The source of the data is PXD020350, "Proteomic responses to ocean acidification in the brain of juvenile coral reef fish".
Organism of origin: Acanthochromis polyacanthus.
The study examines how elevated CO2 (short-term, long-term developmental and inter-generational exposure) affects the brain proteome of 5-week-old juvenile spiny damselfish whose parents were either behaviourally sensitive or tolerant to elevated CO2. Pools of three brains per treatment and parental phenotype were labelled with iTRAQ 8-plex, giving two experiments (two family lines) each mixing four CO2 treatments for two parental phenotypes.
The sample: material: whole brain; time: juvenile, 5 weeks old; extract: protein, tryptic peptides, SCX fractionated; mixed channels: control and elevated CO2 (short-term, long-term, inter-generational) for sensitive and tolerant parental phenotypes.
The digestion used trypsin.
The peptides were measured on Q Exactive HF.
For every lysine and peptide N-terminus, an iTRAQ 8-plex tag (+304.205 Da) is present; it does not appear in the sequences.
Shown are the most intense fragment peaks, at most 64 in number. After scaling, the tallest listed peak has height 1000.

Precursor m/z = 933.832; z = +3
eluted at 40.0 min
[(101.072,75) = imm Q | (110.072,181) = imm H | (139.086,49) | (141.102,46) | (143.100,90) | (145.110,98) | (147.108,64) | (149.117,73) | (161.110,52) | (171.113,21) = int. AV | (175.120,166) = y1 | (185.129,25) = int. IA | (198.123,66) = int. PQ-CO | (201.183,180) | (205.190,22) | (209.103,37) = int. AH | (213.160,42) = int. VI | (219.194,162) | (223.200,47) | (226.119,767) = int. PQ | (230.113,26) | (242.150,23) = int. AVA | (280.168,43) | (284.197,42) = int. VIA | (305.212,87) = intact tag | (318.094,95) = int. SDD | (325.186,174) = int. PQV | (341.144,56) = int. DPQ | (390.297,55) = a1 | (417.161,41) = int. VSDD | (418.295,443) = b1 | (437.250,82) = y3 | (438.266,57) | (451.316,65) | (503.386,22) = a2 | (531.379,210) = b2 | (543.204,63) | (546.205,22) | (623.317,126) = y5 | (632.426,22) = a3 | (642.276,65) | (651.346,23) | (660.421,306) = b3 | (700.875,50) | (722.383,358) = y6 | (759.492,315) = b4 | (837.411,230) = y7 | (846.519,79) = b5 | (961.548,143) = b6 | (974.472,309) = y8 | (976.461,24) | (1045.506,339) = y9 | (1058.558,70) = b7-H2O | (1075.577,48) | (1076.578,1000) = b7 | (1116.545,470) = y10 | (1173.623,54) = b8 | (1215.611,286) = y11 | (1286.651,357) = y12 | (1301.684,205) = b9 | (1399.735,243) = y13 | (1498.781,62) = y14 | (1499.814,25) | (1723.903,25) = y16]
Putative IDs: {"LLEVSDDPQVIAVAAHDVGEYVR": "very strong, 99%"}
Modified residues: only the fixed ones; Matched intensity: 85%; Cleavages seen: 20 of 22; Residues the ladder does not order: G19-E20, Y21-V22